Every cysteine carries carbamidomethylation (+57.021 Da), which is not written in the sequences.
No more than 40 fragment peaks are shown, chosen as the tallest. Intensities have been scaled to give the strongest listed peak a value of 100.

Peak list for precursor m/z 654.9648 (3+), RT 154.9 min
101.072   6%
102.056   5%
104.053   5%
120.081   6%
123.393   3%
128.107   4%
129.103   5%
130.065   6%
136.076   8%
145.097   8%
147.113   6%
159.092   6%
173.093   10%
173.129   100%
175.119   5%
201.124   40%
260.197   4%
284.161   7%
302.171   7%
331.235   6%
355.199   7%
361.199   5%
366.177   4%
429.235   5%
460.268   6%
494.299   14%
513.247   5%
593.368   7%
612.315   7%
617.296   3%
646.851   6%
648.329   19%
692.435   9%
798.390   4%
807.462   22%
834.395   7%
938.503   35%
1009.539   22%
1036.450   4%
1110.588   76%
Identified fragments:
  175.119 y1
  361.199 y2
  460.268 y3
  648.329 y5
  834.395 y7
  1036.450 y9
  366.177 b3
  513.247 b4
  612.315 b5
  798.390 b6
  102.056 a1
  201.124 a2
  104.053 Imm-M
  120.081 Imm-F
  159.092 Imm-W
Putative peptide: EVHFVWESDGEGMVWR
P(correct): 99%
Calculated mass: 1961.8730 Da
Mass error: -0.2 ppm
Intensity explained: 24%
Cleavages seen: 10 of 15
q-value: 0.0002
Source protein: Alpha-mannosidase 2C1 (MAN2C1, A0A8V0ZHZ5)
Position in protein: 91-106
Residues whose order the peaks leave open: E1-H3, S8-D9, G10-E11, G12-M13
Probable co-eluting peptide: TVTAMDVVYALK, 2+, precursor 655.85. Ions: y1 147.113, y2 260.197, b3 302.171, y3 331.235, y4 494.299, y5 593.368, y6 692.435, y7 807.462, y8 938.503, y9 1009.539, y10 1110.588

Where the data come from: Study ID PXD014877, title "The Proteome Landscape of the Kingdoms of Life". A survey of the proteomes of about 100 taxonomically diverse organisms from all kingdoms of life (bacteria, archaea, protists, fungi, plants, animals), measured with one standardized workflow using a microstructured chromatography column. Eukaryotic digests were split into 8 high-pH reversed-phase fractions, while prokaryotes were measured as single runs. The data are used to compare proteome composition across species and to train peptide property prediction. Sample conditions: organism: Gallus gallus; fraction: high-pH fraction 7. Enzymatic digestion was performed using trypsin. Tandem mass spectra were obtained on Q Exactive by means of HCD fragmentation.